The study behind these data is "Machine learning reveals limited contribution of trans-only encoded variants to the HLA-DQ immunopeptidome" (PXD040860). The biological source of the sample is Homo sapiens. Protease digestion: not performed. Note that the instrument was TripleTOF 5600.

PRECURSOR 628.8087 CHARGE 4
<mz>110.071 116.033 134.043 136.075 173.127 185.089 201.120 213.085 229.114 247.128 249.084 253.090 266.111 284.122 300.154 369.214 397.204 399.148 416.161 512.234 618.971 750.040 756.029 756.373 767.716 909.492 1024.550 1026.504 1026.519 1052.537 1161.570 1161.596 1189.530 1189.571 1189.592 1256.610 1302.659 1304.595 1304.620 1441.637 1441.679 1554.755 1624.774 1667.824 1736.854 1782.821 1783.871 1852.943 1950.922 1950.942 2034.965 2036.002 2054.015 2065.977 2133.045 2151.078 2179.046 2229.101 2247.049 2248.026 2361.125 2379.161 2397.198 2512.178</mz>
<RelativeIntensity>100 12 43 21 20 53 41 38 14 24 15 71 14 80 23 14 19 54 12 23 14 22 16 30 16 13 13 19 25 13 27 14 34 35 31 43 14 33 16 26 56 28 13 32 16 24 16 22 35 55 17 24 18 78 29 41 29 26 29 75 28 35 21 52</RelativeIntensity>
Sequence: DPADIIHDFQRGLTAYHDISLD (90%)
PTMs: none
Monoisotopic mass: 2511.2030 Da
Error: +1.1 ppm
Explained intensity: 57%
Backbone bonds with an ion: 10 of 21
Protein: Integral membrane protein 2C (ITM2C, Q9NQX7)
Organism: Homo sapiens
Order not fixed by the main ion series: I6-H17
What each peak is:
m/z 110.071: H immonium
m/z 116.033: y1-H2O
m/z 134.043: y1
m/z 136.075: Y immonium
m/z 173.127: internal IS-CO
m/z 185.089: a2
m/z 201.120: internal IS
m/z 213.085: b2
m/z 229.114: y2-H2O
m/z 247.128: y2
m/z 253.090: internal HD
m/z 266.111: b3-H2O
m/z 284.122: b3
m/z 300.154: internal ADI
m/z 397.204: internal PADI
m/z 399.148: b4
m/z 416.161: internal YHD
m/z 512.234: b5
m/z 756.029: b20(3+)
m/z 756.373: b20(3+) M+1
m/z 1256.610: prec(2+)
m/z 1950.942: b17
m/z 2065.977: b18
m/z 2151.078: a19
m/z 2179.046: b19
m/z 2229.101: y19
m/z 2361.125: b21-H2O
m/z 2379.161: b21
m/z 2397.198: y21
m/z 2512.178: prec